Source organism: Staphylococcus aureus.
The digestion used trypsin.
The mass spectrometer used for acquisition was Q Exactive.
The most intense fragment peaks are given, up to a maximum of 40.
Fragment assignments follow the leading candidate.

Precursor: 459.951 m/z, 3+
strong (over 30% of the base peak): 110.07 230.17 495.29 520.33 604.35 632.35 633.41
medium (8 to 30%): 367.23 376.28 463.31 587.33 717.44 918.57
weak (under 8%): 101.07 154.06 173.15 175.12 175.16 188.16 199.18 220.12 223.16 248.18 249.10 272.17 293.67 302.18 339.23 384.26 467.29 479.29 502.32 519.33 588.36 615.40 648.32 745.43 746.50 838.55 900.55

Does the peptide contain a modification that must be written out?
Affirmative: a TMT 6/10/11-plex tag on the N-terminus and a TMT 6/10/11-plex tag on K8.

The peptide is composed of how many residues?
8 amino acid residues.

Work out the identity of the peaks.
101.07 (immonium Q), 110.07 (immonium H), 223.16 (y2-H2O²⁺), 230.17 (cleaved tag), 339.23 (a1), 367.23 (b1), 376.28 (y1), 463.31 (y2), 467.29 (a2), 495.29 (b2), 502.32 (y3-H2O), 520.33 (y3), 604.35 (a3), 615.40 (y4-H2O), 632.35 (b3), 633.41 (y4), 717.44 (a4), 745.43 (b4), 746.50 (y5)

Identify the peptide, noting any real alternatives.
1. (tmt)-HQHIIGSK(tmt): 99%

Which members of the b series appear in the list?
b1, b2, b3 and b4.

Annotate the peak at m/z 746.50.
The signal at m/z 746.50 corresponds to y5, namely the last 5 residues (IIGSK), charge 1+.

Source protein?
Probable cytosol aminopeptidase (GAY51_03345, A0A6A9GS39), residues 46 to 53; it is shared, with other genes numbering 8.